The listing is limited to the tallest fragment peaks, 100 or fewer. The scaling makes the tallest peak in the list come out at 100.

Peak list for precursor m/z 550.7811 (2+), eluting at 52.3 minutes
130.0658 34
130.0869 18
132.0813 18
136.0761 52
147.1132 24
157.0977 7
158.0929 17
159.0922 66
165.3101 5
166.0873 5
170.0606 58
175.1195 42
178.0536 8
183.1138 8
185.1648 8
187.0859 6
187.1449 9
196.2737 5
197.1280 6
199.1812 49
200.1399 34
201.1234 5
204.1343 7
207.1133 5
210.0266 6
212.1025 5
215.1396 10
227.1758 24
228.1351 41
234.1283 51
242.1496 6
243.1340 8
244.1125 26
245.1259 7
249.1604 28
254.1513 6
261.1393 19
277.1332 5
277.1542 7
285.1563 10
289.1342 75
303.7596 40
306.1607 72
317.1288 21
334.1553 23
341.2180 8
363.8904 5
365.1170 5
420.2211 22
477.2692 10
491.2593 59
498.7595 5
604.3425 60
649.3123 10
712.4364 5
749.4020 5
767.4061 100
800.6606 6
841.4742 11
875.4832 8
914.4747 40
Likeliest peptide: WFYIASASR
Estimated probability: 99%
PTMs: none; Formula: C53H73N13O13; Calculated monoisotopic mass: 1099.5451 Da; Precursor error: +2.3 ppm; Explained intensity: 45%; Bonds covered: 6 of 8; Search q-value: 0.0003; Source protein: Lipocalin/cytosolic fatty-acid binding domain-containing protein (LOC100050100, A0A3Q2GS71); Residues: 58-66; Organism: Equus caballus; Precursor neutral mass: 1099.548 Da
Matched peaks:
136.0761,immonium Y
158.0929,y1-NH3
159.0922,immonium W
175.1195,y1
245.1259,y2-NH3
249.1604,YI-CO internal
277.1542,YI internal
306.1607,a2
334.1553,b2
420.2211,y4
491.2593,y5
604.3425,y6
749.4020,y7-H2O
767.4061,y7
914.4747,y8

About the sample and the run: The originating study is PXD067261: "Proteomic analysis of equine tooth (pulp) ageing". Sample origin: Equus caballus. Conditions of this sample: material: dental pulp of cheek tooth; extract: guanidine hydrochloride extract. The proteins had been digested by trypsin. The mass spectrometer used for acquisition was Q Exactive HF.